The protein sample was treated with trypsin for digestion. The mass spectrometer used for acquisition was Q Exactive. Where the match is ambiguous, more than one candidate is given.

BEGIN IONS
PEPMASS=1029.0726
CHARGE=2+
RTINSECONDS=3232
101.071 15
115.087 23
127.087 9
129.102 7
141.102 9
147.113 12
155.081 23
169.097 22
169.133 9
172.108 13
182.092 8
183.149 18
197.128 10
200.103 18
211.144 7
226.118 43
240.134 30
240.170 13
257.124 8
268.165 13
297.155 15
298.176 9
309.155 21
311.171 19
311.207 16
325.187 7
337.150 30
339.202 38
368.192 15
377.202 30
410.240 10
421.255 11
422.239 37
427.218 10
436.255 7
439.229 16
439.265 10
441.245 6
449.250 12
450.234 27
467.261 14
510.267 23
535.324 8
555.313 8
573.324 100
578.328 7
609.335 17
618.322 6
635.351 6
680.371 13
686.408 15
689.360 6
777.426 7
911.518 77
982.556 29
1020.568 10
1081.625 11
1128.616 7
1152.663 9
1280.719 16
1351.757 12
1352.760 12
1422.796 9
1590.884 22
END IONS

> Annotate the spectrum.
y1 +K = 147.11 | y3 +TE = 377.20 | y5 +PV = 573.32 | y6 +L = 686.41 | y8 +PQ = 911.52 | y9 +A = 982.56 | y10 +V = 1081.63 | y11 +A = 1152.66 | y13 +GA = 1280.72 | y14 +A = 1351.76 | y15 +A = 1422.80 | y17 +PA = 1590.88 | b2 +QA = 200.10 | b3 +G = 257.12 | b5 +PL = 467.26 | b7 +PA = 635.35 | b9 +AA = 777.43 | y1-H2O = 129.10 | y5-H2O = 555.31 | b2-H2O = 182.09 | b4-NH3 = 337.15 | b5-H2O = 449.25 | b5-NH3 = 450.23 | b7-NH3 = 618.32 | b8-NH3 = 689.36 | b14-H2O = 1128.62 | a1 = 101.07 | a2 = 172.11 | a5 = 439.27 | prec-NH3²⁺ = 1020.57 | internal-GP-CO = 127.09 | internal-PA-CO = 141.10 | internal-GP = 155.08 | internal-PA = 169.10 | internal-PV-CO = 169.13 | internal-PL-CO = 183.15 | internal-PV = 197.13 | internal-PL = 211.14 | internal-PQ = 226.12 | internal-PAA = 240.13 | internal-GPL = 268.17 | internal-APQ = 297.16 | internal-PVT = 298.18 | internal-PAAA = 311.17 | internal-PQL = 339.20 | internal-PAAAG = 368.19 | internal-APQL = 410.24 | internal-PVTE = 427.22 | internal-PQLP = 436.26 | internal-PAAAGA = 439.23 | internal-PQLPV = 535.32 | y14 isotope = 1352.76

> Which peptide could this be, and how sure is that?
QAGPLPAAAGAAVAPQLPVTEK
Match probability: 99%
Alternatives: nothing close

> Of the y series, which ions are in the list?
y1, y3, y5, y6, y8, y9, y10, y11, y13, y14, y15 and y17.

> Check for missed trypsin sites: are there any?
It has none.

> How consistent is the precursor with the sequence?
The theoretical value, m/z 1029.0731, yields a relative error of -0.5 ppm.

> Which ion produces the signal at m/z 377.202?
The identity of the m/z 377.202 peak is y3: the last 3 residues (TEK), charge 1+.